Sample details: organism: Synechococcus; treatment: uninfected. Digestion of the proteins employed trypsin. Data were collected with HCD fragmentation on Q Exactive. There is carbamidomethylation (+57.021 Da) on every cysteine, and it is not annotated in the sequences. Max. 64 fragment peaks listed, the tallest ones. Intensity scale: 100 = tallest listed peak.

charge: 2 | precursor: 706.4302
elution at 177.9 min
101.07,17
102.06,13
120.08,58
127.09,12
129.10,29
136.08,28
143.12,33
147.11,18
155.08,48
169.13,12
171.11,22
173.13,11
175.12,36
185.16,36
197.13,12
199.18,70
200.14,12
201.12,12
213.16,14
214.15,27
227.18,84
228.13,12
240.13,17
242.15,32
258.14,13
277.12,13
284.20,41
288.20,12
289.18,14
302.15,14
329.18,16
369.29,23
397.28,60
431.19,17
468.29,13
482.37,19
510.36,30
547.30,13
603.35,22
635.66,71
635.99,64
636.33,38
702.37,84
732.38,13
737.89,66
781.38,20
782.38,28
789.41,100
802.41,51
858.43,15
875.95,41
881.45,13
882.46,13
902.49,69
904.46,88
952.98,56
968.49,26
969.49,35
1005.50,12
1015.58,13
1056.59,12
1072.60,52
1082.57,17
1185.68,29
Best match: ILLGLIGEGTGVAAK
P(correct): 99%
Competing matches: none close
Molecular formula: C64H114N16O19 | Calculated mass: 1410.8446 Da | Precursor error: +0.9 ppm | Matched intensity: 40% | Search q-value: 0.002 | Precursor neutral mass: 1410.846 Da
Fragment annotation:
102.06  imm(E)
129.10  y1-H2O
147.11  y1
199.18  a2
200.14  y2-H2O
201.12  y2-NH3
227.18  b2
228.13  internal GVA
240.13  internal TGV-H2O
242.15  internal VAA
258.14  internal TGV
284.20  internal LLG
289.18  y3
329.18  internal TGVA
369.29  a4
397.28  b4
482.37  a5
510.36  b5
603.35  y7
789.41  y9
902.49  y10
1015.58  y11
1072.60  y12
1185.68  y13